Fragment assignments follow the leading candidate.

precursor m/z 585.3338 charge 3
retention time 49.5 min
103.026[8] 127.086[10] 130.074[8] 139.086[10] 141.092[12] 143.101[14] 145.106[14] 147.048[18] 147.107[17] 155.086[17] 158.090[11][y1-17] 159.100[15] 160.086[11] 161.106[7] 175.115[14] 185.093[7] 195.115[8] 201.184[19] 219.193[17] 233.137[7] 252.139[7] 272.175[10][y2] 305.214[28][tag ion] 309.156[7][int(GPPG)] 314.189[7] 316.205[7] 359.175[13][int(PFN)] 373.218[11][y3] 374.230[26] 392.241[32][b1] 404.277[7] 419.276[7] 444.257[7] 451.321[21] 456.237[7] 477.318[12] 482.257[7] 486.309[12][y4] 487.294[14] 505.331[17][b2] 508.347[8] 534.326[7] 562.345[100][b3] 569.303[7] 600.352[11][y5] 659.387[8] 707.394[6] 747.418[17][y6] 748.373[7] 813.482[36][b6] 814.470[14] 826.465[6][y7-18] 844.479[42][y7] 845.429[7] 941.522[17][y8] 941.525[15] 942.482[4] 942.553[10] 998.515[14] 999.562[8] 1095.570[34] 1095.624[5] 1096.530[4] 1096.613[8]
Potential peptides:
1. (itraq8)-SLGPPGPPFNITPR (0.99)
Elemental formula: C74[13C]7H128N21[15N]O21
Error: -1.9 ppm
Intensity explained: 41%
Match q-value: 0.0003
From protein: Myoferlin (MYOF, Q9NZM1)
Neutral mass: 1752.980 Da

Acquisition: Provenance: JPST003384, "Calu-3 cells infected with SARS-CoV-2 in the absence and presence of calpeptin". This one is from Homo sapiens. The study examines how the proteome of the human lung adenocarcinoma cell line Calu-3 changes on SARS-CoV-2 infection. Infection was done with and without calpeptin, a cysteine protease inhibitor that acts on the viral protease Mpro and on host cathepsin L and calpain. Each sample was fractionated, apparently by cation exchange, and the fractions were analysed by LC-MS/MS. Digested with trypsin. Data acquired on TripleTOF 5600.